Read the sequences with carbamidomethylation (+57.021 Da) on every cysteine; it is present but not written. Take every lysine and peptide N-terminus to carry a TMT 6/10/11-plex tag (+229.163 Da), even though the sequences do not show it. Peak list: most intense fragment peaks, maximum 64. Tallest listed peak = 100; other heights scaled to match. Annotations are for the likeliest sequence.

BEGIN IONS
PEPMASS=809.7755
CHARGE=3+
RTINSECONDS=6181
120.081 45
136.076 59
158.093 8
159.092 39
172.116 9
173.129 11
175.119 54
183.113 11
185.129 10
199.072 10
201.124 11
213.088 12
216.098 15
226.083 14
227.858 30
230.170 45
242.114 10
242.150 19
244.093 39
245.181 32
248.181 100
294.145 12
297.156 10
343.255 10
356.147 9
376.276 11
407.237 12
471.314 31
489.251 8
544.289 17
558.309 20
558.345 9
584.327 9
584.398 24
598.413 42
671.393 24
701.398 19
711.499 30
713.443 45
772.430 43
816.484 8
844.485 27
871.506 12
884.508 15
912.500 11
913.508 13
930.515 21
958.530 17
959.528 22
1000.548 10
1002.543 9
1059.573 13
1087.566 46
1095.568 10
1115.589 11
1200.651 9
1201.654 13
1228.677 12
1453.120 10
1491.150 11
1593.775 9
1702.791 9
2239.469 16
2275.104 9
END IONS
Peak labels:
  175.119 y1
  701.398 y6
  772.430 y7
  871.506 y8
  1000.548 y9
  343.255 b1
  471.314 b2
  584.398 b3
  713.443 b4
  844.485 b5
  958.530 b6
  1087.566 b7
  1200.651 b8
  158.093 y1-NH3
  816.484 a5
  1059.573 a7
  242.150 int(VAA)
  230.170 intact tag
  1201.654 b8 iso1
Interpretation: LQIEMNELLNEVAALQVDR - 99%
PTMs: only the fixed ones
Molecular formula: C102[13C]4H180N27[15N]O34S
Calculated monoisotopic mass: 2426.3042 Da
Precursor error: +0.2 ppm
Intensity explained: 35%
Bonds covered: 13 of 18
Organism: Drosophila melanogaster
Precursor neutral mass: 2426.305 Da
Order not fixed by the main ion series: L9-N10, A14-D18

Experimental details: The analysed material came from Drosophila melanogaster. Sample details: extract: iPOND streptavidin pull-down of EdU-labelled nascent chromatin; multiplexed conditions: EdU pulse and thymidine chase replicates. Digestion: trypsin. Fragmentation technique: HCD.